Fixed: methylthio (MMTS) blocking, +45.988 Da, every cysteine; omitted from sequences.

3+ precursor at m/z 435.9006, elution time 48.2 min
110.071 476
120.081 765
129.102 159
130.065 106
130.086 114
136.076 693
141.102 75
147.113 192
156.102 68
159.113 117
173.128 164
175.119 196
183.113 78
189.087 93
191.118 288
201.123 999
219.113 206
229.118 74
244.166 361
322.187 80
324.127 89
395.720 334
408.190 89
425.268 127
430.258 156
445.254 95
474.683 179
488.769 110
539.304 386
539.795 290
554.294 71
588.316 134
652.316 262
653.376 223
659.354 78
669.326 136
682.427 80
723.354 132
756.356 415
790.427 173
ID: DITSVHLDHLR
Est. probability: 99%
Modified residues: none
Formula: C56H92N18O18
Theoretical neutral mass: 1304.6837 Da
Precursor mass error: -2.9 ppm
Intensity explained: 32%
Explained peaks:
110.071 Imm-H
175.119 y(1)
201.123 a(2)
229.118 b(2)
395.720 y(6)++
425.268 y(3)
445.254 y(7)++
488.769 y(8)++
653.376 y(5)
790.427 y(6)

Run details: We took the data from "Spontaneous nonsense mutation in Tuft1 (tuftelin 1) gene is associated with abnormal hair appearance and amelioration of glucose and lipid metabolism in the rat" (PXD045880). Species sampled: Rattus norvegicus. Liver powder solubilised in 1% SDS, reduced with TCEP, alkylated with MMTS, SP4 cleanup, Lys-C/trypsin digestion, C18 desalting; 50 cm C18 nanoLC, 120 min gradient, Orbitrap Exploris 480 DDA with FAIMS (-40/-60 V). Conditions of this sample: strain: BXH6 recombinant inbred; material: liver; genotype: wild type. enzyme=trypsin. Instrument used: Orbitrap Exploris 480. Fragmentation used: HCD.